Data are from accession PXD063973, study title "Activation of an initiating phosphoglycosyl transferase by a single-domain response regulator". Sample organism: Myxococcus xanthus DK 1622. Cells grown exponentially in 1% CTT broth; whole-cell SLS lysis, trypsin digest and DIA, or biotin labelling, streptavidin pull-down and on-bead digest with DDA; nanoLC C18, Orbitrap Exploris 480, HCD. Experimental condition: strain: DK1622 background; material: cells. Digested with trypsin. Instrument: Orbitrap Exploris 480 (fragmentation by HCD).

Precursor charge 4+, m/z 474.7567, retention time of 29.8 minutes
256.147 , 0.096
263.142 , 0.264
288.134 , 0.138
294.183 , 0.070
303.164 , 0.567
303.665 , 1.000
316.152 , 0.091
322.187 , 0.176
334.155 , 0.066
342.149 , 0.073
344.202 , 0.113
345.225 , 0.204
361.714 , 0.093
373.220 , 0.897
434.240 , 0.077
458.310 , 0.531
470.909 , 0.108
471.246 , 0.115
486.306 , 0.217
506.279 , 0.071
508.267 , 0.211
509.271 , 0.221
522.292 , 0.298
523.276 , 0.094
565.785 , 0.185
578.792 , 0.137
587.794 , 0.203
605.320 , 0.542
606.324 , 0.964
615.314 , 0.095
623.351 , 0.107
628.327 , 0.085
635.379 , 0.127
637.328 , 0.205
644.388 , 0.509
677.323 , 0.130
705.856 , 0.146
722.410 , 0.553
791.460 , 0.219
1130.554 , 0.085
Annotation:
* 373.22 = y3 +PTR
* 486.31 = y4 +I
* 623.35 = y5 +H
* 361.71 = y6^2 +V
* 705.86 = b14^2
* 303.67 = y5-17^2
Candidate: NLLVPGVEGGVTVHIPTR plus a calcium ion in place of two protons (+37.947 Da), site not determined (confidence 30%)
Neutral mass: 1894.998 Da